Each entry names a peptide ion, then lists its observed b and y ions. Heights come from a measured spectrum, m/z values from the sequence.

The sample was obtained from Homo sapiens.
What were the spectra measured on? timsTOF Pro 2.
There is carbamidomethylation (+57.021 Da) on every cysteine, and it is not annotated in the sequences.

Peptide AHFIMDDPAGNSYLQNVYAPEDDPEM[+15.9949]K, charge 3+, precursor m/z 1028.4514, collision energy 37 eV
1551.663 <15> = y13
1282.555 <40> = b23 2+
1210.493 <50> = y10
1127.502 <17> = y20 2+
1055.462 <32> = b10
1054.481 <76> = b19 2+
1047.430 <56> = y9
1018.962 <59> = b18 2+
1014.946 <32> = y17 2+
998.440 <12> = b9
976.393 <67> = y8
937.431 <83> = b17 2+
927.403 <15> = b8
914.409 <15> = y15 2+
887.896 <55> = b16 2+
832.877 <49> = y14 2+
830.875 <95> = b15 2+
830.350 <54> = b7
776.335 <50> = y13 2+
766.846 <17> = b14 2+
750.297 <13> = y6
715.323 <68> = b6
712.306 <62> = y12 2+
710.304 <39> = b13 2+
655.284 <60> = y11 2+
635.271 <35> = y5
628.772 <54> = b12 2+
605.750 <48> = y10 2+
600.296 <37> = b5
528.234 <79> = b10 2+
524.219 <61> = y9 2+
520.244 <100> = y4
488.700 <59> = y8 2+
469.256 <12> = b4
356.172 <49> = b3
294.148 <51> = y2

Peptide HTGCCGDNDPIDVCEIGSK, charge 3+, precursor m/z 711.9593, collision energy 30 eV
1232.583 <7> = y11
1227.452 <2> = b11
1117.556 <8> = y10
1114.368 <5> = b10
1020.503 <14> = y9
1017.315 <33> = b9
950.867 <9> = b17 2+
948.382 <7> = y17 2+
922.356 <4> = b16 2+
907.419 <52> = y8
902.288 <19> = b8
865.814 <11> = b15 2+
801.292 <8> = b14 2+
792.392 <18> = y7
788.245 <16> = b7
759.841 <8> = y14 2+
721.277 <7> = b13 2+
693.324 <29> = y6
673.816 <10> = y12 2+
673.218 <12> = b6
671.743 <9> = b12 2+
616.795 <14> = y11 2+
616.197 <29> = b5
614.229 <9> = b11 2+
559.282 <100> = y10 2+
557.688 <56> = b10 2+
533.293 <8> = y5
510.755 <7> = y9 2+
509.161 <46> = b9 2+
456.166 <18> = b4
454.213 <10> = y8 2+
451.648 <10> = b8 2+
404.250 <11> = y4
396.700 <9> = y7 2+
394.626 <19> = b7 2+
347.165 <6> = y6 2+
337.113 <5> = b6 2+
308.602 <9> = b5 2+
296.135 <10> = b3
291.166 <21> = y3

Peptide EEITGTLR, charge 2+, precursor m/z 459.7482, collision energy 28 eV
789.446 <24> = y7
660.404 <56> = y6
547.320 <100> = y5
446.272 <78> = y4
389.251 <4> = y3
372.177 <10> = b3
288.203 <13> = y2
259.092 <8> = b2

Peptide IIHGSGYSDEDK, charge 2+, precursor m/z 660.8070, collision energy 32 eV
1094.438 <45> = y10
957.380 <65> = y9
930.432 <20> = b9
815.405 <22> = b8
565.309 <24> = b6
421.256 <63> = b4
391.182 <45> = y3
364.234 <100> = b3